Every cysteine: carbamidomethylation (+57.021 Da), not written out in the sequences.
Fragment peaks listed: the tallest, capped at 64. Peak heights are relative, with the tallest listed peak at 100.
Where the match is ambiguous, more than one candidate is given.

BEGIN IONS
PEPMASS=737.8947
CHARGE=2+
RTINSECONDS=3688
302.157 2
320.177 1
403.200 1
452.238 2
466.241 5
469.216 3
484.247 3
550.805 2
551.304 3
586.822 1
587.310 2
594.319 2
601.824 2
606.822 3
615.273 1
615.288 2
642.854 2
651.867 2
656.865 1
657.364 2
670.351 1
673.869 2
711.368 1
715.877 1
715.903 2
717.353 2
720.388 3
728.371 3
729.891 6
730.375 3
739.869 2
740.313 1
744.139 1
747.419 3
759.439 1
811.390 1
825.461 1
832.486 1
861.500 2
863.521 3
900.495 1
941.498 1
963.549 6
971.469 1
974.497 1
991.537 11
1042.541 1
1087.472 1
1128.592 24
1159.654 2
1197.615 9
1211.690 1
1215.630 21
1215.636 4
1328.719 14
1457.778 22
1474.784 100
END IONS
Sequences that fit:
1. RYLTNVLMHSLQ [50%]
2. RYLTNVIMHSLQ [50%]
I/L variants: identical fragment masses.
What each peak is, taking the likeliest candidate:
- y4, 484.247
- y5 +M, 615.288
- y6 +L, 728.371
- y8 +NV, 941.498
- y9 +T, 1042.541
- b2 +RY, 320.177
- b6, 747.419
- b8 +LM, 991.537
- b9 +H, 1128.592
- b10 +S, 1215.630
- b11 +L, 1328.719
- y4-H2O, 466.241
- b2-H2O, 302.157
- b6-NH3, 730.375
- b8-NH3, 974.497
- b10-H2O, 1197.615
- a8, 963.549
- p, 1474.784

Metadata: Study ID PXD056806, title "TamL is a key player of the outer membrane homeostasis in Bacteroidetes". Sampled organism(s): Flavobacterium johnsoniae. Conditions of this sample: medium: CYE medium. Cleaved with trypsin. The data come from timsTOF Pro.